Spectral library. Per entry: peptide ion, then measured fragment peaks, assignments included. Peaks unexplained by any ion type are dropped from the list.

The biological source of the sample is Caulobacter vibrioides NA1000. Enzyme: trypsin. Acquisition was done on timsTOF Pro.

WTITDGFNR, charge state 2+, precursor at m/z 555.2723
260.138  7 a2, 289.162  8 y2,
346.162  6 y6-H2O++, 383.206  9 b3-H2O,
421.169  5 int. TDGF, 436.228  6 y3,
476.229  5 y4-NH3, 493.251  42 y4,
546.761  26 precursor-NH3++, 608.279  33 y5,
709.325  100 y6, 804.403  9 y7-H2O,
822.410  94 y7, 923.460  68 y8
Match confidence: 0.99

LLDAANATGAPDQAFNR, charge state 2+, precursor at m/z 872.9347
342.199  18 b3, 413.237  8 b4,
484.273  11 b5, 581.294  7 b6-NH3,
598.316  10 b6, 652.325  32 b7-NH3,
669.352  22 b7, 752.388  12 b8-H2O,
770.404  18 b8, 809.414  10 b9-H2O,
847.410  100 y7, 880.438  33 b10-H2O,
898.464  12 b10, 918.449  17 y8,
975.463  41 y9, 1076.512  33 y10,
1147.547  12 y11, 1261.589  17 y12
Match confidence: 0.99